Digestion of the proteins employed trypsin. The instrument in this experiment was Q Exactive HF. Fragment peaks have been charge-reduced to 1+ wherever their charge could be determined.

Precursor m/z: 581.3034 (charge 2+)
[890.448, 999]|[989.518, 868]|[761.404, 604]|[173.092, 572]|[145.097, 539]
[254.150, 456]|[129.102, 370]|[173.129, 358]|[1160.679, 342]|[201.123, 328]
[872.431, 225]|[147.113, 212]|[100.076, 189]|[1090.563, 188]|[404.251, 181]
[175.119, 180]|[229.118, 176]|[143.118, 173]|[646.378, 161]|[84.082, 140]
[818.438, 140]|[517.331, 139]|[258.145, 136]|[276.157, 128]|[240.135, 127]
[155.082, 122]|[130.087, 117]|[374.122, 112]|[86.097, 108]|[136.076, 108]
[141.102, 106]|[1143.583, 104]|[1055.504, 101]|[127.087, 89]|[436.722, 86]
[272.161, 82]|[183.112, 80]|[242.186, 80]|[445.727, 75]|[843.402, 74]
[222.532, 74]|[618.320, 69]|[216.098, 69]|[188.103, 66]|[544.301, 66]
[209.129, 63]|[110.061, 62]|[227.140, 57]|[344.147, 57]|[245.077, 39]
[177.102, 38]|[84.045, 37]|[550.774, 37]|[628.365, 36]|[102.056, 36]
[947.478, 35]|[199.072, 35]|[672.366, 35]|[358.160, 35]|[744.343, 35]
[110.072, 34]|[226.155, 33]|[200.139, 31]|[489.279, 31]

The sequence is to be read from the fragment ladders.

Neutral precursor mass: 1160.592 Da, from m/z 581.3034 at charge 2+.

y ions, from the C-terminus, starting at water plus a proton (19.018):
y1 147.113: +128.095 = K
y2 276.157: +129.044 = E
y3 404.251: +128.094 = K
y4 517.331: +113.080 = L/I
y5 646.378: +129.047 = E
y6 761.404: +115.026 = D
y7 890.448: +129.044 = E
y8 989.518: +99.070 = V
y9 1090.563: +101.045 = T
Step from the final y ion to the whole peptide (MH+): 71.04 = A

Reading the b ions from the N-terminus, with a proton (1.007) as the start:
b2 173.092: +172.085 = maybe A + T; order not shown
b3 272.161: +99.069 = V

The match is ATVEDELKEK (calculated mass 1160.592 Da). The mass differences alone cannot distinguish L from I.

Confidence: 0.99
Assignments: 84.045 E-H2O immonium, 84.082 K-NH3 immonium, 86.097 L/I immonium, 102.056 E immonium, 129.102 y1-H2O, 130.087 y1-NH3, 145.097 a2, 147.113 y1, 155.082 b2-H2O, 173.092 b2, 173.129 internal TV-CO, 183.112 internal TV-H2O, 201.123 internal TV, 229.118 internal VE, 242.186 internal LK, 245.077 internal ED, 254.150 b3-H2O, 258.145 y2-H2O, 272.161 b3, 276.157 y2, 344.147 internal VED, 358.160 internal DEL, 374.122 internal EDE, 404.251 y3, 436.722 y7-H2O^2+, 445.727 y7^2+, 517.331 y4, 628.365 y5-H2O, 646.378 y5, 761.404 y6, 872.431 y7-H2O, 890.448 y7, 989.518 y8, 1090.563 y9